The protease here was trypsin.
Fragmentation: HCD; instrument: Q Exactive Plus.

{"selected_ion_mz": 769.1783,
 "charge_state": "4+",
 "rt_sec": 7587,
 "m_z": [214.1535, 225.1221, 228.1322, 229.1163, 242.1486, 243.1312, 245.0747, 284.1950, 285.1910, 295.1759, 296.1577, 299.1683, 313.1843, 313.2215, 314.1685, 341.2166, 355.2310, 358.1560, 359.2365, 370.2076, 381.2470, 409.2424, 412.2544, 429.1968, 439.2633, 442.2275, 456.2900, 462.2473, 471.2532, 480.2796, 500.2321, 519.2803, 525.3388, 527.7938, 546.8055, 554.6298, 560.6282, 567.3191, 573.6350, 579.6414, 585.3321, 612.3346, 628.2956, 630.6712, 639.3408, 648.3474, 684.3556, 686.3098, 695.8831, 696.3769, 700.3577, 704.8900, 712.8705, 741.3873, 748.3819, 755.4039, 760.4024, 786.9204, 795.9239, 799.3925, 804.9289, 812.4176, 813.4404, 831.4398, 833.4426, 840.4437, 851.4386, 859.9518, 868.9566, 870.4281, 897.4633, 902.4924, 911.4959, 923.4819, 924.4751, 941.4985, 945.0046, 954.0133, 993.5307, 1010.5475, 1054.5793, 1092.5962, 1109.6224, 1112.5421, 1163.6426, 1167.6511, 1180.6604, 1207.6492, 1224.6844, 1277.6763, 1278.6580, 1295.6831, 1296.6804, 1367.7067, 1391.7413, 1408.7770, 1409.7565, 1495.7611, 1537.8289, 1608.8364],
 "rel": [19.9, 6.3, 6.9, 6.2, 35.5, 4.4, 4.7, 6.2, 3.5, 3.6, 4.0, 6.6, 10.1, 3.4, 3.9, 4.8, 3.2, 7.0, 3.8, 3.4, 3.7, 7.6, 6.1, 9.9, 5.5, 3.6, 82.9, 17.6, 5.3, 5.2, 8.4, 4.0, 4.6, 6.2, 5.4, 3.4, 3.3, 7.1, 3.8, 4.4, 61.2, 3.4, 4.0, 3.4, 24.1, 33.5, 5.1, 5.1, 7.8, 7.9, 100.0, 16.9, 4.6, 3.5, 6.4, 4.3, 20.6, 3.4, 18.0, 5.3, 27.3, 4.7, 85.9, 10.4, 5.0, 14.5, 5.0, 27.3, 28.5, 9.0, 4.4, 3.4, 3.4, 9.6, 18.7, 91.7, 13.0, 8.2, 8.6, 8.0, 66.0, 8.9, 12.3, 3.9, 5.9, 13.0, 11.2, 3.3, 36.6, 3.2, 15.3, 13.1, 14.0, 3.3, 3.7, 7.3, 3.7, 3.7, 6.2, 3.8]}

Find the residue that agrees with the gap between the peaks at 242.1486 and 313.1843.
The peaks are 71.0357 apart, matching alanine (A) with residue mass 71.0371.

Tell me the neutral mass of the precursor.
With 1.00728 as the proton mass, (m/z − 1.00728) × 4 = 3072.684 Da.

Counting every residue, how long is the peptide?
A total of 29 residues.

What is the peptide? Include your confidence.
* QIALALRDEVADLEAAGIGIIQIDEPALR: 0.99

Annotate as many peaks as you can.
  214.15 a2
  225.12 b2-NH3
  228.13 internal GIG
  229.12 internal EV
  242.15 b2
  243.13 internal LE
  245.07 internal DE
  284.20 internal IGI
  285.19 a3
  295.18 b3-H2O
  296.16 b3-NH3
  299.17 internal AGIG
  313.18 b3
  314.17 internal LEA
  341.22 internal GIGI
  355.23 internal IIQ
  358.16 internal DLE
  359.24 y3
  409.24 b4-NH3
  412.25 internal GIIQ
  429.20 internal ADLE
  439.26 y4-NH3
  456.29 y4
  462.25 y8-H2O++
  471.25 y8++
  480.28 b5-NH3
  519.28 y9-NH3++
  527.79 y9++
  546.81 b10-NH3++
  567.32 y5-H2O
  585.33 y5
  639.34 b12-H2O++
  648.35 b12++
  695.88 b13-H2O++
  696.38 b13-NH3++
  700.36 y6
  704.89 b13++
  760.40 b14-H2O++
  795.92 b15-H2O++
  804.93 b15++
  813.44 y7
  831.44 b16-H2O++
  840.44 b16++
  859.95 b17-H2O++
  868.96 b17++
  923.48 y8-H2O
  924.48 y8-NH3
  941.50 y8
  945.00 b19-H2O++
  954.01 b19++
  993.53 b9-NH3
  1010.55 b9
  1054.58 y9
  1092.60 b10-NH3
  1109.62 b10
  1163.64 b11-NH3
  1180.66 b11
  1207.65 y11-NH3
  1224.68 y11
  1277.68 b12-H2O
  1278.66 b12-NH3
  1295.68 b12
  1296.68 b12 isotope
  1391.74 b13-NH3
  1408.78 b13
  1608.84 b15

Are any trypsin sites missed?
Cleavage did not occur after R7; the total is 1.

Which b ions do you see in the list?
b2, b3, b9, b10, b11, b12, b13, b15, b16, b17 and b19.

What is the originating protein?
5-methyltetrahydropteroyltriglutamate--homocysteine methyltransferase (metE, Q8X8L5, Escherichia coli), residues 576 to 604.